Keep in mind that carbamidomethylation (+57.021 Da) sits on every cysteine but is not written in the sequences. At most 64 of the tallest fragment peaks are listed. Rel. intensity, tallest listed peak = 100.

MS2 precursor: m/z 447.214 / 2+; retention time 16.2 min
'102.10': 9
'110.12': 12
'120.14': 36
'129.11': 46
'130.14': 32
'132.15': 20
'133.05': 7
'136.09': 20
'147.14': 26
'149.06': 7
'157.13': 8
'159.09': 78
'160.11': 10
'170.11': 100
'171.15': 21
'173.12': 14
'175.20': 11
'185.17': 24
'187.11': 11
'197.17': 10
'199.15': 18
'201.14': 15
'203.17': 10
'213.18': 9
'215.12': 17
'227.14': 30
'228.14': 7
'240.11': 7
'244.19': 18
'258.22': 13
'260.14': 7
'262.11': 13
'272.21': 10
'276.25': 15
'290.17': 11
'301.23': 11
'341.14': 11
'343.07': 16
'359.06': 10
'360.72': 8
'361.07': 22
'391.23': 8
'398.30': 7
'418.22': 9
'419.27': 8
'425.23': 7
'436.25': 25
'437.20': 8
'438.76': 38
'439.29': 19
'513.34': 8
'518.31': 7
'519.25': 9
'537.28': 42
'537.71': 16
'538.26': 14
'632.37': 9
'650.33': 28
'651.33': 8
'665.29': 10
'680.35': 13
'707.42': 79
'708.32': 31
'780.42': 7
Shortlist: {"WGLTCEK": 0.99}
Share of listed intensity explained: 31%; Bonds covered: 6 of 6; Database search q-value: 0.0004; Source protein: Helicase c2 (Nmar_0888, A9A273); Observed mass: 892.413 Da
Fragment assignments: 147.14 is y1, 276.25 is y2, 436.25 is y3, 537.28 is y4, 650.33 is y5, 707.42 is y6, 244.19 is b2, 129.11 is y1-H2O, 258.22 is y2-H2O, 418.22 is y3-H2O, 519.25 is y4-H2O, 260.14 is y4-H2O²⁺, 632.37 is y5-H2O, 437.20 is y3 13C, 651.33 is y5 13C, 708.32 is y6 13C

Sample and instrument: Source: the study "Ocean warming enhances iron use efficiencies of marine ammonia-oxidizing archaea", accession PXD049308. Organism(s): Nitrosopumilus maritimus SCM1. Sample details: strain: SCM1; material: whole cells; medium: trace metal clean medium with 1 mM ammonia. Proteolysis: trypsin. Measured on Orbitrap Fusion. Fragment tolerance: 0.5 m/z.